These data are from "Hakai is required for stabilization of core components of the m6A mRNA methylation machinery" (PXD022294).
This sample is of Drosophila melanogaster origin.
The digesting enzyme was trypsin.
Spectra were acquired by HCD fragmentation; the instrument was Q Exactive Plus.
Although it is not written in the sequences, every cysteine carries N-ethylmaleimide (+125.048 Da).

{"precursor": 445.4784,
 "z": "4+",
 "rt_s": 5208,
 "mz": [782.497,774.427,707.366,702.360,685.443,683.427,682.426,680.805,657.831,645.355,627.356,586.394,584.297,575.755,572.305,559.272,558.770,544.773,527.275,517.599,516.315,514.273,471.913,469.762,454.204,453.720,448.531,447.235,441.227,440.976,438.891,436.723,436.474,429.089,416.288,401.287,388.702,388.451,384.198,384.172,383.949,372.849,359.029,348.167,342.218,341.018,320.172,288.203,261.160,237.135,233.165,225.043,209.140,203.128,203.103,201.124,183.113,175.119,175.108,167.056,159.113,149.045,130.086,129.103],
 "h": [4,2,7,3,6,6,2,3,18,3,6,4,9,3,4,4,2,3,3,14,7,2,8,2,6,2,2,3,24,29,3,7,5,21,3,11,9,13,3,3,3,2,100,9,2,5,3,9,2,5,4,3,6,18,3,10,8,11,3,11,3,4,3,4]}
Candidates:
- EVHVFNDRHEDLIR: 0.99
Calculated mass: 1777.8860 Da | Explained intensity: 42% | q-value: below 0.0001 | Protein: HMG-coA reductase degradation 3, isoform A (Hrd3, Q9V415) | Position in protein: 561-574 | Species: Drosophila melanogaster | Precursor neutral mass: 1777.884 Da | Stretches of unproven order: E1-V2, R8-H9
Assignments: y1 at 175.119, y2 at 288.203, y3 at 401.287, y4 at 516.315, y5 at 645.355, y7++ at 469.762, y8++ at 527.275, y9++ at 584.297, y10++ at 657.831, y10+++ at 438.891, y11++ at 707.366, y11+++ at 471.913, y12+++ at 517.599, y12++++ at 388.451, b3-H2O at 348.167, b4-H2O at 447.235, b9-H2O++ at 558.770, b11-H2O++ at 680.805, a2 at 201.124, precursor-H2O++++ at 440.976, precursor-NH3++++ at 441.227, y12++++ isotope at 388.702